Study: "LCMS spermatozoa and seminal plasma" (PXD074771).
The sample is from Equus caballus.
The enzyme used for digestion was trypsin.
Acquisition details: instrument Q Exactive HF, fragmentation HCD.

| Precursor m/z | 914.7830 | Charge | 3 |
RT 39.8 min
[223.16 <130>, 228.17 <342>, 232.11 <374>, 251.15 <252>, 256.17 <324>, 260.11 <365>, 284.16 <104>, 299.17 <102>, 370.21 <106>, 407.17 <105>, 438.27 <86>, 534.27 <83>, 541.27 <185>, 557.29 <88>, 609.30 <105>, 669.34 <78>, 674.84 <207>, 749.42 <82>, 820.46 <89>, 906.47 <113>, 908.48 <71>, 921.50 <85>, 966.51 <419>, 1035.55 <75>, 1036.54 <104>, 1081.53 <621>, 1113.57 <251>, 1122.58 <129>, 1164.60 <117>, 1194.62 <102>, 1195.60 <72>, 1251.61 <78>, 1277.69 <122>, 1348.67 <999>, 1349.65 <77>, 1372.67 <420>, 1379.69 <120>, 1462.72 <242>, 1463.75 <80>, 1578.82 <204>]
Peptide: TSLSQLDYNNNLGQLPSLDEHIDR, 0.60
Precursor neutral mass: 2741.327 Da
Labelled peaks: y5+ (669.34) | y9+ (1081.53) | y9++ (541.27) | y10+ (1194.62) | y12+ (1379.69) | b3-H2O+ (284.16)
Apparently also in the isolation window: HLDSVLQQLQTEVYR (2+), giving b2+ (251.15) | y7+ (908.48) | y8+ (1036.54) | y9+ (1164.60) | y10+ (1277.69) | y13+ (1578.82)